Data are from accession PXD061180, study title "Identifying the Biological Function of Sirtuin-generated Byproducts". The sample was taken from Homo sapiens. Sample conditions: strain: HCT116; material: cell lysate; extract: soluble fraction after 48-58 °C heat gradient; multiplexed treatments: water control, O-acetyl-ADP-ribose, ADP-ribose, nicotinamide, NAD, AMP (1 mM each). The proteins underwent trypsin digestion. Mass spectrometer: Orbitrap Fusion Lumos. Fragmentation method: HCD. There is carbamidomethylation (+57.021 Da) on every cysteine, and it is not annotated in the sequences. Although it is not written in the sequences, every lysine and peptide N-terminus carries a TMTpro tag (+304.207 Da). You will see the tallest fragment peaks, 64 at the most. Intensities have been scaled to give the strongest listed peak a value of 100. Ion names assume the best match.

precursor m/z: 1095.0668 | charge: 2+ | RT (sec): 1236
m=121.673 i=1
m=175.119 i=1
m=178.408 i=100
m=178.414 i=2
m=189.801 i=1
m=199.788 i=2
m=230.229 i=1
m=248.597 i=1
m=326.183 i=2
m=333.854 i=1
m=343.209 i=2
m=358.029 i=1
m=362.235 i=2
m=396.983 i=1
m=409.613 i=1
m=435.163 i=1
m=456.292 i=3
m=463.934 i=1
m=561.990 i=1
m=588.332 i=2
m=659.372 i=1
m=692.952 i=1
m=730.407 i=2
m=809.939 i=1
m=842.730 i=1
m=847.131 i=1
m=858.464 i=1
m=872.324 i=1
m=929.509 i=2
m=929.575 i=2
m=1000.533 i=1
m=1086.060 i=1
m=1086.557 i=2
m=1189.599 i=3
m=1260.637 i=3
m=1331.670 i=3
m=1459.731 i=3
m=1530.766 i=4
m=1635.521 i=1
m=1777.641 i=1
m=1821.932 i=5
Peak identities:
175.119,y1 +R
343.209,y3 +PA
456.292,y4 +I
1189.599,y11
1260.637,y12 +A
1331.670,y13 +A
1459.731,y15 +GA
1530.766,y16 +A
362.235,b1 +G
588.332,b3 +PE
659.372,b4 +A
730.407,b5 +A
858.464,b7 +GA
929.509,b8 +A
1000.533,b9 +A
326.183,y3-NH3
1086.060,precursor-H2O 2+
1086.557,precursor-NH3 2+
ID: GPEAAGAAAAQQGGYEIPAR
Assignment confidence: 99%
Modified residues: only the fixed ones
Monoisotopic mass: 2188.1197 Da
Precursor error: -0.3 ppm
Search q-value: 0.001
Protein match: Kinesin light chain 3 (KLC3, Q6P597)
Protein positions: 187-206
Measured neutral mass: 2188.119 Da
Order not fixed by the main ion series: P2-E3, G6-A7, A10-E16, P18-A19